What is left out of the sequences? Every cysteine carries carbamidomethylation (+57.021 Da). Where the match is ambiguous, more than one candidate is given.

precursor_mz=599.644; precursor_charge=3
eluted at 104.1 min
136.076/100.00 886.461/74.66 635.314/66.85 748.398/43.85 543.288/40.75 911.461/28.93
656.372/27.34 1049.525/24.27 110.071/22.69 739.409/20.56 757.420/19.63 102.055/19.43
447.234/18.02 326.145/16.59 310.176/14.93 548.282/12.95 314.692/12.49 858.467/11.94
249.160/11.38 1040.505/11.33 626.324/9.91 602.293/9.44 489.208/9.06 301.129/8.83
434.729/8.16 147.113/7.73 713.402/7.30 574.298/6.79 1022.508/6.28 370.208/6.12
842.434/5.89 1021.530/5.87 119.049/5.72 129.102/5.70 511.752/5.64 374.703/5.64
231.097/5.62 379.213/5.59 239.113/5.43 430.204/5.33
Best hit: LSRADLTEYLSTHYK (confidence 99%)
Modified residues: none
Elemental formula: C80H125N21O26
Calculated monoisotopic mass: 1795.9105 Da
Organism: Homo sapiens
Order not fixed by the main ion series: L1-D5
Annotated peaks:
136.076/100.00 [imm Y] 886.461/74.66 [b8] 635.314/66.85 [y5] 748.398/43.85 [y6] 543.288/40.75 [b5] 911.461/28.93 [y7]
656.372/27.34 [b6] 1049.525/24.27 [b9] 110.071/22.69 [imm H] 739.409/20.56 [b7-H2O] 757.420/19.63 [b7] 102.055/19.43 [imm E]
447.234/18.02 [y3] 326.145/16.59 [internal-STH] 310.176/14.93 [y2] 548.282/12.95 [y4] 314.692/12.49 [n/a] 858.467/11.94 [a8]
249.160/11.38 [n/a] 1040.505/11.33 [y8] 626.324/9.91 [n/a] 602.293/9.44 [n/a] 489.208/9.06 [internal-STHY] 301.129/8.83 [internal-HY]
434.729/8.16 [b8-H2O 2+] 147.113/7.73 [y1] 713.402/7.30 [n/a] 574.298/6.79 [n/a] 1022.508/6.28 [n/a] 370.208/6.12 [b7-H2O 2+]
842.434/5.89 [n/a] 1021.530/5.87 [a9] 119.049/5.72 [n/a] 129.102/5.70 [y1-H2O] 511.752/5.64 [y8-H2O 2+] 374.703/5.64 [y6 2+]
231.097/5.62 [internal-TE] 379.213/5.59 [b7 2+] 239.113/5.43 [internal-TH] 430.204/5.33 [y3-NH3]

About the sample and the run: Sample: Homo sapiens. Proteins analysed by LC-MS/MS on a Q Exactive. The sample: method: Q Exactive, LC-MS/MS. Cleavage enzyme: trypsin. Precursor fragmentation: HCD.